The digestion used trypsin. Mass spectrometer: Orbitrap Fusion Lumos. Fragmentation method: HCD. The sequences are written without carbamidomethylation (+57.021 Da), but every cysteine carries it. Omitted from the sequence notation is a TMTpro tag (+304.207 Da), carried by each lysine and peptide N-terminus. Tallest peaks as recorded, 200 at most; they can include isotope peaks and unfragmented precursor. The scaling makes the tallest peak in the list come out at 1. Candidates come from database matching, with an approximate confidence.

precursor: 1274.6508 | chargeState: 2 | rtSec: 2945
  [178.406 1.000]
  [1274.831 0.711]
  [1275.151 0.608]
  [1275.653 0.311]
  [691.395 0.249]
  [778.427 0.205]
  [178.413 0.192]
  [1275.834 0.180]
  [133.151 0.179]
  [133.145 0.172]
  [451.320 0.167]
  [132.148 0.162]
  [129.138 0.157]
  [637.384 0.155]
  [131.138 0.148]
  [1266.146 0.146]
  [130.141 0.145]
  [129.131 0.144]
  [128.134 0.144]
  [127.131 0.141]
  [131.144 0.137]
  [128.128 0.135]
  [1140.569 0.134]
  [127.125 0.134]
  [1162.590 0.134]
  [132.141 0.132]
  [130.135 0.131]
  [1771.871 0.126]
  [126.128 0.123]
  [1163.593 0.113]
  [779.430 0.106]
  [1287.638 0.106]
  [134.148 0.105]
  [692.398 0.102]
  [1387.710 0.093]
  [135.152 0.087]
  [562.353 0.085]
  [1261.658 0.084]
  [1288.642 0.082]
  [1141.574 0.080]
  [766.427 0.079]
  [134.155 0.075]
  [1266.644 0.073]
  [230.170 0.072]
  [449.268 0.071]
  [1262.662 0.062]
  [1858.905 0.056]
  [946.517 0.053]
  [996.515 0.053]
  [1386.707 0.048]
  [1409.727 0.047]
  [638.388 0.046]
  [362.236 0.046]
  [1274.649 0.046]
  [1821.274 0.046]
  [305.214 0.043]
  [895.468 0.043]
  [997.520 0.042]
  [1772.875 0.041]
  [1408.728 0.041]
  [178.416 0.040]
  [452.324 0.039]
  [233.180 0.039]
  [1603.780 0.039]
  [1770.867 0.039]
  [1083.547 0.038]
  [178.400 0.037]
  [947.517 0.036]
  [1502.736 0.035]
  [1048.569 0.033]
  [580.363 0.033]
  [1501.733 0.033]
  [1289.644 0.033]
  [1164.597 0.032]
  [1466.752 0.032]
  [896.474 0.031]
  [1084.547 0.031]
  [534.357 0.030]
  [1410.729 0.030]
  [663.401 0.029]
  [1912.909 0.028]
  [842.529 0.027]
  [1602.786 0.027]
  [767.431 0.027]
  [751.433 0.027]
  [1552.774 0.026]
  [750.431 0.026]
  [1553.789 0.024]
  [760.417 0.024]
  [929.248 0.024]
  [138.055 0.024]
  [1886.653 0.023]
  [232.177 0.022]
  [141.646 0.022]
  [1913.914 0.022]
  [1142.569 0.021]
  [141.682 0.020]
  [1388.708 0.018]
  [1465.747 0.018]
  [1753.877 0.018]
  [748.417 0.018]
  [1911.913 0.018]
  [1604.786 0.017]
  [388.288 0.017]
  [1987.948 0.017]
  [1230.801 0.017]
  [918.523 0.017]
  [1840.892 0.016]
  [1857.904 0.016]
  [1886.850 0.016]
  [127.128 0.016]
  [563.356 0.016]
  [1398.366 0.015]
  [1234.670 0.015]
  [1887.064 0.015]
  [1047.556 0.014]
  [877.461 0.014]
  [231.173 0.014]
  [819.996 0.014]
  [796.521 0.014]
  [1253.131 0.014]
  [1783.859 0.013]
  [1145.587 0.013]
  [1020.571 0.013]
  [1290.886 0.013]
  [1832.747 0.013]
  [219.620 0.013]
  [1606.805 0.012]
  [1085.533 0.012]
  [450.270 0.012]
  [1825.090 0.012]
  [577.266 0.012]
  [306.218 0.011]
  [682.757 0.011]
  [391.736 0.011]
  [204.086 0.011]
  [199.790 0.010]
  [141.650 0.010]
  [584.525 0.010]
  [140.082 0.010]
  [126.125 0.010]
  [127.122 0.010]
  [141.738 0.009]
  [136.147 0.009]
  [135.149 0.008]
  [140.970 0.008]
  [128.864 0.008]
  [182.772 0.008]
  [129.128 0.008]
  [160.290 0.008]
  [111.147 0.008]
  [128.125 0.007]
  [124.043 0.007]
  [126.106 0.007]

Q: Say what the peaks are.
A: {"691.395": "b4", "778.427": "b5", "133.151": "tag reporter", "133.145": "tag reporter", "451.320": "y1", "132.148": "tag reporter", "129.138": "tag reporter", "637.384": "y3", "131.138": "tag reporter", "1266.146": "precursor-NH3++", "130.141": "tag reporter", "129.131": "tag reporter", "128.134": "tag reporter", "127.131": "tag reporter", "131.144": "tag reporter", "128.128": "tag reporter", "1140.569": "y8", "127.125": "tag reporter", "1162.590": "b9", "132.141": "tag reporter", "130.135": "tag reporter", "126.128": "tag reporter", "1163.593": "b9 isotope", "779.430": "b5 isotope", "1287.638": "y9", "134.148": "tag reporter", "692.398": "b4 isotope", "135.152": "tag reporter", "562.353": "b3", "1261.658": "b10", "1288.642": "y9 isotope", "1141.574": "y8 isotope", "766.427": "y4", "134.155": "tag reporter", "1266.644": "precursor-NH3++ isotope", "449.268": "b2", "1262.662": "b10 isotope", "946.517": "b7", "996.515": "y6", "1386.707": "y10", "1409.727": "b11 isotope", "638.388": "y3 isotope", "362.236": "b1", "1274.649": "precursor++", "305.214": "cleaved tag", "895.468": "y5", "997.520": "y6 isotope", "1408.728": "b11", "452.324": "y1 isotope", "1603.780": "y12 isotope", "1770.867": "y14", "1083.547": "y7", "947.517": "b7 isotope", "1502.736": "y11 isotope", "580.363": "y2", "1501.733": "y11", "1289.644": "y9 2nd isotope", "1164.597": "b9 2nd isotope", "1466.752": "b12 isotope", "896.474": "y5 isotope", "1084.547": "y7 isotope", "534.357": "a3", "1410.729": "b11 2nd isotope", "663.401": "a4", "1912.909": "b16 isotope", "1602.786": "y12", "767.431": "y4 isotope", "1552.774": "b13", "750.431": "a5", "1553.789": "b13 isotope", "760.417": "b5-H2O", "1913.914": "b16 2nd isotope", "1142.569": "y8 2nd isotope", "1465.747": "b12", "748.417": "y4-H2O", "1911.913": "b16", "1604.786": "y12 2nd isotope", "918.523": "a7", "1840.892": "y15-NH3", "1857.904": "y15", "127.128": "tag reporter", "563.356": "b3 isotope", "1047.556": "b8", "877.461": "y5-H2O", "450.270": "b2 isotope", "306.218": "cleaved tag isotope", "126.125": "tag reporter", "127.122": "tag reporter", "135.149": "tag reporter", "129.128": "tag reporter", "128.125": "tag reporter"}

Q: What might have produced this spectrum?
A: GSLESPATDVFGSTEEGEK
How sure: 99%

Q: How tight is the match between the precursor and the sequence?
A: Error in ppm: +1.3 (calculated m/z 1274.6491).